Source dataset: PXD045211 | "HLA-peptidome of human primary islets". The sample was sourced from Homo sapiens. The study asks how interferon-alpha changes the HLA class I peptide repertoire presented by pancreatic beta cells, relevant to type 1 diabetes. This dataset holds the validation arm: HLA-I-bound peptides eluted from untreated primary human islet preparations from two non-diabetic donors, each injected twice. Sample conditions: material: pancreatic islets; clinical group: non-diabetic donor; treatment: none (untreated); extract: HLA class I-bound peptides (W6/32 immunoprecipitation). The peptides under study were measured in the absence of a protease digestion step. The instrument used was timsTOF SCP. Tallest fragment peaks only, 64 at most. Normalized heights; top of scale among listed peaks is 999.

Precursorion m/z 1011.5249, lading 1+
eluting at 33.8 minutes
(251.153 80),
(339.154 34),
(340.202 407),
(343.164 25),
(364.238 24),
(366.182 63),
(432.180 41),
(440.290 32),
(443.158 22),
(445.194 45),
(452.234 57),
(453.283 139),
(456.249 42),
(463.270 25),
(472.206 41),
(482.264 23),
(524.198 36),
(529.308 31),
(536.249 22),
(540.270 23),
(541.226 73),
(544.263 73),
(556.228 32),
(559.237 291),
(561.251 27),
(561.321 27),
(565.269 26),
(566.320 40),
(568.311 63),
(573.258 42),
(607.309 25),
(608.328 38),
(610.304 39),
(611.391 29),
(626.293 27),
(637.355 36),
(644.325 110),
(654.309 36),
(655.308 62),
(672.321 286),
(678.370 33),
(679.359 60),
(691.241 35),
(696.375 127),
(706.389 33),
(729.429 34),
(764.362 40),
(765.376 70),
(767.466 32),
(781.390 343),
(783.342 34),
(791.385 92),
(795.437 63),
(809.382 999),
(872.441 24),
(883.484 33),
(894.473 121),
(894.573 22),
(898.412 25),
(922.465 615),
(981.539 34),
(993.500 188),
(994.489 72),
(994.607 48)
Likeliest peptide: SEVQDLHLA (near certain)
Formula: C43H70N12O16 | Calculated monoisotopic mass: 1010.5033 Da | Matched intensity: 73% | Bonds covered: 7 of 8 | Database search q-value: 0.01 | Precursor neutral mass: 1010.518 Da
Ion assignments:
| m/z | ion |
|---|---|
| 340.202 | y3 +HLA |
| 453.283 | y4 +L |
| 568.311 | y5 +D |
| 696.375 | y6 +Q |
| 795.437 | y7 +V |
| 559.237 | b5 |
| 672.321 | b6 +L |
| 809.382 | b7 +H |
| 922.465 | b8 +L |
| 541.226 | b5-H2O |
| 654.309 | b6-H2O |
| 644.325 | a6 |
| 781.390 | a7 |
| 894.473 | a8 |
| 993.500 | precursor-H2O |
| 994.489 | precursor-NH3 |
| 251.153 | int LH |
| 343.164 | int VQD |
| 364.238 | int LHL |
| 366.182 | int DLH |
| 456.249 | int VQDL |
| 472.206 | int EVQD |